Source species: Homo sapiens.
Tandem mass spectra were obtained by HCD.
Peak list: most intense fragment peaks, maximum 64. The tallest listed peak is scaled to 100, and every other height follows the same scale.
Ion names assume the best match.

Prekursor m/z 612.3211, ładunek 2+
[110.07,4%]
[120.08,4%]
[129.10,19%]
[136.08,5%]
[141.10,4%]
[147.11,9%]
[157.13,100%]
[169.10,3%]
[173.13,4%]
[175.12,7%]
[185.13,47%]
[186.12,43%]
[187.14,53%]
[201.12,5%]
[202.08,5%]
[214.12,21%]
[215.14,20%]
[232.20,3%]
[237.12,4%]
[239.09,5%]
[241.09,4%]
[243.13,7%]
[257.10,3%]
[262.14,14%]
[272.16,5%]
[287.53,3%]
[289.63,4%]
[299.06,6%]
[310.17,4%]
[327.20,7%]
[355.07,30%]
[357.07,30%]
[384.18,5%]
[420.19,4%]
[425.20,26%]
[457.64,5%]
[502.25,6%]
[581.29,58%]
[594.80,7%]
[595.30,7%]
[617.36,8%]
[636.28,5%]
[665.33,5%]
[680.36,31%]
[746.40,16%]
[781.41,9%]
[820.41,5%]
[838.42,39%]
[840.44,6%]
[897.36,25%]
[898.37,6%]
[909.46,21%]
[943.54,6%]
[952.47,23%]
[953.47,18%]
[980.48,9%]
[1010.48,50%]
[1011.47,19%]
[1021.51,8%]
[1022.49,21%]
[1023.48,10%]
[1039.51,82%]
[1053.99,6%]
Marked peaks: [(147.11, "y1+ +K"), (262.14, "y2+ +D"), (425.20, "y3+ +Y"), (581.29, "y5+ +GV"), (680.36, "y6+ +V"), (781.41, "y7+ +T"), (838.42, "y8+ +G"), (952.47, "y9+ +N"), (1039.51, "y10+ +S"), (185.13, "b2+ +AL"), (272.16, "b3+ +S"), (129.10, "y1-H2O+"), (820.41, "y8-H2O+"), (1021.51, "y10-H2O+"), (1022.49, "y10-NH3+"), (157.13, "a2+"), (173.13, "internal LS-CO"), (201.12, "internal LS"), (202.08, "internal SN"), (136.08, "imm(Y)")]
ID: ALSNGTVGVYDK (confident)
Elemental formula: C53H86N14O19; Calculated mass: 1222.6194 Da; Mass error: +6.8 ppm; Cleavages seen: 9 of 11; Source protein: BBSome complex member BBS2 (BBS2, Q9BXC9); Position in protein: 220-231; Taxon: Homo sapiens; Residues the ladder does not order: A1-L2, G8-V9